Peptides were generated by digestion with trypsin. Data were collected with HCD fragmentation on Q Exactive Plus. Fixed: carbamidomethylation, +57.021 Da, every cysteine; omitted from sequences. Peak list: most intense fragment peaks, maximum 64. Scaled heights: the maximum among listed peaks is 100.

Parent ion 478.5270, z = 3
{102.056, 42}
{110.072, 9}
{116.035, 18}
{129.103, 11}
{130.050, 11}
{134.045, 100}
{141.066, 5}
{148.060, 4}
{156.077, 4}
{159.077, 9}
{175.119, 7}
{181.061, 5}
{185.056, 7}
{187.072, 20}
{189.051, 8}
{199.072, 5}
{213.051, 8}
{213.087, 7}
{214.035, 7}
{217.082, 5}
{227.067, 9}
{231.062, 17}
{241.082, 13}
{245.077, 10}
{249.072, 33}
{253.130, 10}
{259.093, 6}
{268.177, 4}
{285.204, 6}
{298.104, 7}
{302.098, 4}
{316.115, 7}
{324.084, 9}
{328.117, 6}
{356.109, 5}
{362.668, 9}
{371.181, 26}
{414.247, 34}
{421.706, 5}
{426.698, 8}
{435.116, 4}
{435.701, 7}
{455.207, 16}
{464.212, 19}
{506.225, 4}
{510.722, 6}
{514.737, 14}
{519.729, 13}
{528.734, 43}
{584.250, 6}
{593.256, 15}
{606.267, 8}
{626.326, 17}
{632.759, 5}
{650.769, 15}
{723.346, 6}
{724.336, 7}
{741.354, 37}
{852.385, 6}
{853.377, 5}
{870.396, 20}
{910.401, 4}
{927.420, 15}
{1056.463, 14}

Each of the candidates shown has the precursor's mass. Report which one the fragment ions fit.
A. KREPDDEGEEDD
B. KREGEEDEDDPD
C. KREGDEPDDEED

KREPDDEGEEDD, listed as A. Looking at matched b and y ions, we get 15 for A, 4 for B and 6 for C.

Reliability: 0.99
Ion assignments: 134.045 [y(1)] | 249.072 [y(2)] | 285.204 [b(2)] | 414.247 [b(3)] | 626.326 [b(5)] | 741.354 [b(6)] | 371.181 [b(6)++] | 870.396 [b(7)] | 435.701 [b(7)++] | 927.420 [b(8)] | 464.212 [b(8)++] | 1056.463 [b(9)] | 528.734 [b(9)++] | 593.256 [b(10)++] | 650.769 [b(11)++] | 116.035 [y(1)-H2O] | 231.062 [y(2)-H2O] | 268.177 [b(2)-NH3] | 723.346 [b(6)-H2O] | 362.668 [b(6)-NH3++] | 852.385 [b(7)-H2O] | 853.377 [b(7)-NH3] | 426.698 [b(7)-H2O++] | 455.207 [b(8)-H2O++] | 519.729 [b(9)-H2O++] | 584.250 [b(10)-H2O++] | 159.077 [internal-EG-CO] | 187.072 [internal-EG] | 213.087 [internal-PD] | 217.082 [internal-DE-CO] | 227.067 [internal-DE-H2O] | 241.082 [internal-EE-H2O] | 245.077 [internal-DE] | 259.093 [internal-EE] | 298.104 [internal-EGE-H2O] | 302.098 [internal-DEG] | 316.115 [internal-EGE] | 328.117 [internal-PDD] | 102.056 [immonium E]